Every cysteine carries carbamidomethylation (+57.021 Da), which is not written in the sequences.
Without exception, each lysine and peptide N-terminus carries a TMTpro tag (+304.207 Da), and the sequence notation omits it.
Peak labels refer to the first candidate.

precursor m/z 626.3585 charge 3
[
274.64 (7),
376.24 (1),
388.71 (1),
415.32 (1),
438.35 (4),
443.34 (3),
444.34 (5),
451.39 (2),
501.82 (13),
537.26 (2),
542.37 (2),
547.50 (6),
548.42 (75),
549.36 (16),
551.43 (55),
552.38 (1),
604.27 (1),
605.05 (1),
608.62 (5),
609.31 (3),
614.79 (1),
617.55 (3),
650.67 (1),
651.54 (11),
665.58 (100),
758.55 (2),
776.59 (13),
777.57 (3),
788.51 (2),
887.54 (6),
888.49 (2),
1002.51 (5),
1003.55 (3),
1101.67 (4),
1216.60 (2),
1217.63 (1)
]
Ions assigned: 438.35: y5^2+, 444.34: b6^2+, 451.39: y1, 501.82: b7^2+, 548.42: y2, 549.36: y2 iso1, 551.43: b8^2+, 665.58: b10^2+, 758.55: y4-H2O, 776.59: y4, 777.57: y4 iso1, 788.51: b5, 887.54: b6, 888.49: b6 iso1, 1002.51: b7, 1003.55: b7 iso1, 1101.67: b8, 1216.60: b9, 1217.63: b9 iso1
Peptide: AEGPEVDVN(deam)LPK (99%)
Mods: deamidation on N9 | Molecular formula: C71[13C]14H139N15[15N]4O27 | Monoisotopic mass: 1876.0439 Da | Intensity explained: 86% | Cleavages seen: 7 of 11 | Source protein: Neuroblast differentiation-associated protein AHNAK (AHNAK, Q09666) | Taxon: Homo sapiens | Residues the ladder does not order: A1-E5

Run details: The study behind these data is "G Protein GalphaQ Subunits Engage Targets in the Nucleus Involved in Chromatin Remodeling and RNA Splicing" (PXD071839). Material from Homo sapiens was analysed. Sample conditions: strain: HEK293A; material: cells; extract: streptavidin pulldown of biotinylated proteins; multiplexed conditions: Galphaq(Q209L)-TurboID, Galphaq(wild type)-TurboID, TurboID-CaaX control. The digestion used trypsin. Note that the data were acquired on Orbitrap Fusion with CID fragmentation. Fragments were measured at unit resolution, so match them within 0.5 m/z.